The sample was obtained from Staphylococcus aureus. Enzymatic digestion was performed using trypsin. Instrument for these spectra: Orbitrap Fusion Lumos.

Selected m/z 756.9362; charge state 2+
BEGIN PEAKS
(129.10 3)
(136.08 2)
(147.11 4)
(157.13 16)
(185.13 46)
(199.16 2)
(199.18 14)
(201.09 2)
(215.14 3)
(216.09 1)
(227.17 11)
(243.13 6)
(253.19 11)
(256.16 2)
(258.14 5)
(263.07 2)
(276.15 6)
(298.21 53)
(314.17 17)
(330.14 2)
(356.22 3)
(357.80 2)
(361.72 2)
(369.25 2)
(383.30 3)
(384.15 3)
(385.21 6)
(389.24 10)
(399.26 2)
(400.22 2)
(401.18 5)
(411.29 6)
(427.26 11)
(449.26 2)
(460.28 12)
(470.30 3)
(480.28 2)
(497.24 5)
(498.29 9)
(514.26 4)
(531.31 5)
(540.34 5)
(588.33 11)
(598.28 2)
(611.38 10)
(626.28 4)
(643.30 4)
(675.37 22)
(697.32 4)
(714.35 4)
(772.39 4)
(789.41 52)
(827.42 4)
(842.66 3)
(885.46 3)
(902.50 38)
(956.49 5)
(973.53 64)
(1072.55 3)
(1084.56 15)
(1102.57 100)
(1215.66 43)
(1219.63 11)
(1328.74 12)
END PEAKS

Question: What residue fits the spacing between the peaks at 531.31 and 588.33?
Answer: Measured gap 57.02 versus residue mass 57.02: a match to glycine (G).

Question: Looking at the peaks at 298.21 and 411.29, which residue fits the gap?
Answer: The observed gap, 113.08, agrees with the residue mass of leucine or isoleucine (L/I), 113.08.

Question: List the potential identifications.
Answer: ALLIEAINSGAALEK
Assignment confidence: 99%

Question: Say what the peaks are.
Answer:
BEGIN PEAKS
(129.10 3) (y1-H2O)
(136.08 2) (?)
(147.11 4) (y1)
(157.13 16) (a2)
(185.13 46) (b2)
(199.16 2) (?)
(199.18 14) (internal LL-CO)
(201.09 2) (internal EA)
(215.14 3) (internal IE-CO)
(216.09 1) (?)
(227.17 11) (internal LL)
(243.13 6) (internal IE)
(253.19 11) (?)
(256.16 2) (internal AAL)
(258.14 5) (y2-H2O)
(263.07 2) (?)
(276.15 6) (y2)
(298.21 53) (b3)
(314.17 17) (internal IEA)
(330.14 2) (internal NSGA)
(356.22 3) (internal LIE)
(357.80 2) (?)
(361.72 2) (?)
(369.25 2) (?)
(383.30 3) (a4)
(384.15 3) (?)
(385.21 6) (internal AALE)
(389.24 10) (y3)
(399.26 2) (?)
(400.22 2) (?)
(401.18 5) (?)
(411.29 6) (b4)
(427.26 11) (internal LIEA)
(449.26 2) (?)
(460.28 12) (y4)
(470.30 3) (?)
(480.28 2) (?)
(497.24 5) (?)
(498.29 9) (?)
(514.26 4) (?)
(531.31 5) (y5)
(540.34 5) (b5)
(588.33 11) (y6)
(598.28 2) (?)
(611.38 10) (b6)
(626.28 4) (?)
(643.30 4) (?)
(675.37 22) (y7)
(697.32 4) (?)
(714.35 4) (?)
(772.39 4) (y8-NH3)
(789.41 52) (y8)
(827.42 4) (?)
(842.66 3) (?)
(885.46 3) (y9-NH3)
(902.50 38) (y9)
(956.49 5) (?)
(973.53 64) (y10)
(1072.55 3) (?)
(1084.56 15) (y11-H2O)
(1102.57 100) (y11)
(1215.66 43) (y12)
(1219.63 11) (?)
(1328.74 12) (y13)
END PEAKS

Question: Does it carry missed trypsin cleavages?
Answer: The peptide contains none.

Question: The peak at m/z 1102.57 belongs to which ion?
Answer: That peak, m/z 1102.57, is y11: the last 11 residues (EAINSGAALEK), charge 1+.

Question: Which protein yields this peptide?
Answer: Pyrimidine-nucleoside phosphorylase (pdp, Q99SC3), residues 294 to 308.

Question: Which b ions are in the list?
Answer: b2, b3, b4, b5 and b6.